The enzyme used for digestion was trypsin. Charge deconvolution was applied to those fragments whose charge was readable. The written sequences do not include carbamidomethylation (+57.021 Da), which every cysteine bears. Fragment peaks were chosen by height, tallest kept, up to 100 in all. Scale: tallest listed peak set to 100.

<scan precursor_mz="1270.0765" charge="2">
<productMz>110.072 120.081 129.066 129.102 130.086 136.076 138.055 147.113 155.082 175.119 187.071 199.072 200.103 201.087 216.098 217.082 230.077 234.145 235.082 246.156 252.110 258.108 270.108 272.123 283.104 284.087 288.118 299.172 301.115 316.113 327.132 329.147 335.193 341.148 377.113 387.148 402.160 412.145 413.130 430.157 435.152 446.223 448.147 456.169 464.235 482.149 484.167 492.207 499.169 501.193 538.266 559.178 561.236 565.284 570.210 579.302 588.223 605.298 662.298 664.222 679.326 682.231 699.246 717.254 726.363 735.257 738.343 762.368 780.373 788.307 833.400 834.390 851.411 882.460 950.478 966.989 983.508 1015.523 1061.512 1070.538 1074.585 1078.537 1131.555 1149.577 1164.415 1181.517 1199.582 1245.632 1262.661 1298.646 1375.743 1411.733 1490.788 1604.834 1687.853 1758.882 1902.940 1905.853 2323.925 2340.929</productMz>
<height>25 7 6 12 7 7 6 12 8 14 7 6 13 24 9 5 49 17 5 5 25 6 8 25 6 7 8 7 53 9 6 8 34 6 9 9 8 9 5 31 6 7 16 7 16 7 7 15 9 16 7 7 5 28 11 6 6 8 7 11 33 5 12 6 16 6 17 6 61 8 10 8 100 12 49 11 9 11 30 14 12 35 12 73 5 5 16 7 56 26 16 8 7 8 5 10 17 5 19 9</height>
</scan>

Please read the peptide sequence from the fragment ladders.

Precursor: m/z 1270.0765; charge: 2+; neutral mass: 2538.138 Da.

Beginning at water plus a proton (19.018), read the y ions from the C-terminus:
y1 147.113: +128.095 = K
y2 234.145: +87.032 = S
y3 335.193: +101.048 = T
y4 464.235: +129.042 = E
y5 565.284: +101.049 = T
y6 679.326: +114.042 = N
y7 780.373: +101.047 = T
y8 851.411: +71.038 = A
y9 950.478: +99.067 = V
y10 1078.537: +128.059 = Q
y11 1149.577: +71.040 = A
y12 1262.661: +113.084 = L/I
y13 1375.743: +113.082 = L/I
From: last y ion; to: whole peptide (MH+); difference: 1163.40 = an unresolved gap

The b series is read from the N-terminus and starts from a proton (1.007):
b2 230.077: +229.070 = possibly D + N
b3 301.115: +71.038 = A
b4 430.157: +129.042 = E
b5 501.193: +71.036 = A
b6 588.223: +87.030 = S
b8 788.307: +200.084 = possibly A + E
b? 1164.415: +376.108 = an unresolved gap

These singly charged ions give only part of the sequence: <gap 229.070>AEAS<gap 200.084><gap 376.108>LLAQVATNTETSK. L stands for leucine or isoleucine, which have the same mass.

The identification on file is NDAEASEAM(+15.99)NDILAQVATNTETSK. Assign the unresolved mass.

ND accounts for the 229.070 gap (calc. 229.070).
EA accounts for the 200.084 gap (calc. 200.080).
M(+15.99)ND accounts for the 376.108 gap (calc. 376.105).
Peptide mass: 2538.139 Da (calculated).

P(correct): 0.99
Annotation:
129.102,y1-18
130.086,y1-17
147.113,y1
187.071,DA internal
199.072,SE-18 internal
200.103,AQ internal
201.087,AE internal
216.098,TN internal
217.082,SE internal
230.077,b2
234.145,y2
270.108,EAS-18 internal
272.123,AEA internal
283.104,b3-18
284.087,b3-17
288.118,EAS internal
299.172,AQV internal
301.115,b3
316.113,DAE internal
335.193,y3
377.113,M(+15.99)ND internal
387.148,DAEA internal
402.160,a4
412.145,b4-18
413.130,b4-17
430.157,b4
435.152,SEAM(+15.99) internal
446.223,y4-18
448.147,AM(+15.99)ND internal
464.235,y4
484.167,b5-17
501.193,b5
565.284,y5
588.223,b6
662.298,y6-17
679.326,y6
762.368,y7-18
780.373,y7
788.307,b8
833.400,y8-18
834.390,y8-17
851.411,y8
950.478,y9
1061.512,y10-17
1078.537,y10
1131.555,y11-18
1149.577,y11
1164.415,b11
1245.632,y12-17
1262.661,y12
1375.743,y13
1687.853,y16-64
1758.882,y17-64